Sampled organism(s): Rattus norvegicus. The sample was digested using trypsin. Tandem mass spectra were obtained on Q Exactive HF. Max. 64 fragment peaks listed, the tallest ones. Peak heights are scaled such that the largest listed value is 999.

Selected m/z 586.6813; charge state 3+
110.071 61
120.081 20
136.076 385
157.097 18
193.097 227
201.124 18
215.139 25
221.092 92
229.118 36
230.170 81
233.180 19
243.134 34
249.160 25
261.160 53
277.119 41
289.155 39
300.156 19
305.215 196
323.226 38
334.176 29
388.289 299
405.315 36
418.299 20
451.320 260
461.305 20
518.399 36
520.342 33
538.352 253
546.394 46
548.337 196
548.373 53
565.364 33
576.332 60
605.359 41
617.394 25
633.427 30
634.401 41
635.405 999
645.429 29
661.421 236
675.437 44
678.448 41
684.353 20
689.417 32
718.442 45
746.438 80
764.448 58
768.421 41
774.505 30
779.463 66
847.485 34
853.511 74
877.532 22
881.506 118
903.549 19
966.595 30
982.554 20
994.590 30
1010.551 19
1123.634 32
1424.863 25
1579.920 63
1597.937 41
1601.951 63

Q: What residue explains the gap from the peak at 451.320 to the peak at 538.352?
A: Gap: 87.032 | Match: serine (S) | Residue mass: 87.032

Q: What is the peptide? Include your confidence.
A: GYLDK[+304.2071]LEPSK[+304.2071] (0.99)

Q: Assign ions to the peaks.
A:
451.320 → y1
538.352 → y2
635.405 → y3
764.448 → y4
877.532 → y5
1424.863 → y7
221.092 → b2
334.176 → b3
881.506 → b5
994.590 → b6
1123.634 → b7
520.342 → y2-H2O
617.394 → y3-H2O
746.438 → y4-H2O
193.097 → a2
853.511 → a5
966.595 → a6
201.124 → int LD-CO
215.139 → int LE-CO
229.118 → int LD
243.134 → int LE
518.399 → int K[+304.2071]L-CO
546.394 → int K[+304.2071]L
548.337 → int DK[+304.2071]
661.421 → int LDK[+304.2071]
675.437 → int K[+304.2071]LE
774.505 → int LDK[+304.2071]L
136.076 → immonium Y
305.215 → cleaved tag

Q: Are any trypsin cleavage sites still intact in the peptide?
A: Missed cleavage count: 1; located after K5.

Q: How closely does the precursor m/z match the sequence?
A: Calculated m/z 586.6813 implies an error of 0.0 ppm.

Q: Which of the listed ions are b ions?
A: b2, b3, b5, b6 and b7.